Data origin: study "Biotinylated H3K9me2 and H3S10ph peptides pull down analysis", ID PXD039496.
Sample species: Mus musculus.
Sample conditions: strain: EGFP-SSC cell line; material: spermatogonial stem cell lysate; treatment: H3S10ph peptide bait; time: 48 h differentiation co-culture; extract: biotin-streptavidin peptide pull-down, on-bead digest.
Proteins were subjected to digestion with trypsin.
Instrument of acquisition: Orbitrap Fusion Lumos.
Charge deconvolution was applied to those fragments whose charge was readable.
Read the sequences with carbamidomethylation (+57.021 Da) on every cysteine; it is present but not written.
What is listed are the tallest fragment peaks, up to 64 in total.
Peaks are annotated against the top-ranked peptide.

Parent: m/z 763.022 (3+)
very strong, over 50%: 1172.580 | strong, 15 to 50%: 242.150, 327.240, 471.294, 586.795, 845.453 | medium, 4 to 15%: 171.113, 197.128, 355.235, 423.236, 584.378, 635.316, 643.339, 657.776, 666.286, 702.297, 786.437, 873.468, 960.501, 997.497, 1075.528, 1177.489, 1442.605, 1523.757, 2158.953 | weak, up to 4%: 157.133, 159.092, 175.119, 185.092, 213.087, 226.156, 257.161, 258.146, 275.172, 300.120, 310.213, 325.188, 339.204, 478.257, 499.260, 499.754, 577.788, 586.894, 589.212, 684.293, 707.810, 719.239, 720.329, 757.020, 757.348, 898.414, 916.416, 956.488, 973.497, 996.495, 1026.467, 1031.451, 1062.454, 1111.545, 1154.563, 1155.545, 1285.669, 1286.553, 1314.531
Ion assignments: 175.119 is y1 +R, 423.236 is y3 +FT, 635.316 is y5 +PD, 845.453 is y7 +PL, 916.416 is y15++, 1031.451 is y17++ +TE, 2158.953 is y18 +P, 720.329 is y18+++, 226.156 is b2 +KP, 1062.454 is b9, 1177.489 is b10 +D, 657.776 is b11++ +H, 1442.605 is b12 +Q, 956.488 is y8-NH3, 478.257 is y8-H2O++, 757.020 is precursor-H2O+++, 757.348 is precursor-NH3+++, 339.204 is int. QPL
Top hit: KPTEDMCLSDHQPLPDFTR
Estimated confidence: confident, 99%
Modified residues: only the fixed ones
Calculated monoisotopic mass: 2286.0409 Da
Share of listed intensity explained: 21%
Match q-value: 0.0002
Source protein: Bromodomain adjacent to zinc finger domain protein 2A (Baz2a, A0A1W2P6X9)
Species: Mus musculus
Observed mass: 2286.044 Da